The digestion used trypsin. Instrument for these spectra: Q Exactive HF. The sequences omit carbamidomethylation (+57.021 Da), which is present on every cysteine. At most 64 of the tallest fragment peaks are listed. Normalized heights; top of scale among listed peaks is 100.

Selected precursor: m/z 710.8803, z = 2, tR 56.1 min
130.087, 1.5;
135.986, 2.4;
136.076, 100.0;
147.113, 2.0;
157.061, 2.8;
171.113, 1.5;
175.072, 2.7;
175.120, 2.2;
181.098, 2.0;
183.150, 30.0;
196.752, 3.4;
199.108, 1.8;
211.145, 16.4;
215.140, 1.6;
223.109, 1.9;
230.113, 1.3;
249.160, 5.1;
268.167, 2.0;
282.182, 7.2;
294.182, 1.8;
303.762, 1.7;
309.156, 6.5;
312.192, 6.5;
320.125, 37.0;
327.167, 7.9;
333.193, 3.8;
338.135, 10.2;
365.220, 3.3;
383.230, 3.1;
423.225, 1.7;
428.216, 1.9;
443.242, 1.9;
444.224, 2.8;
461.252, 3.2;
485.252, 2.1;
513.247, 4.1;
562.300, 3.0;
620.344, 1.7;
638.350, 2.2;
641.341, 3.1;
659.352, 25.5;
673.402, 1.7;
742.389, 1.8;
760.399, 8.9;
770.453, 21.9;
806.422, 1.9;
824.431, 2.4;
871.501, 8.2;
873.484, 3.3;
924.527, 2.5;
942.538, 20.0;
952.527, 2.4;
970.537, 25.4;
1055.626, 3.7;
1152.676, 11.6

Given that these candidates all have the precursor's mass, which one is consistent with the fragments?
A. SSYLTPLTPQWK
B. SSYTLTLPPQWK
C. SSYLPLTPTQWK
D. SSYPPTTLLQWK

C, peptide SSYLPLTPTQWK.

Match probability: 99%
Fragment annotation: 147.113 y1, 333.193 y2, 461.252 y3, 562.300 y4, 659.352 y5, 760.399 y6, 873.484 y7, 970.537 y8, 175.072 b2, 338.135 b3, 130.087 y1-NH3, 443.242 y3-H2O, 444.224 y3-NH3, 641.341 y5-H2O, 742.389 y6-H2O, 952.527 y8-H2O, 157.061 b2-H2O, 320.125 b3-H2O, 171.113 TP-CO internal, 181.098 TP-H2O internal, 183.150 LP-CO internal, 199.108 TP internal, 211.145 LP internal, 215.140 LT internal, 230.113 TQ internal, 294.182 PLT-H2O internal, 309.156 PTQ-H2O internal, 312.192 PLT internal, 327.167 PTQ internal, 428.216 TPTQ internal, 513.247 PTQW internal, 638.350 PLTPTQ internal, 136.076 imm Y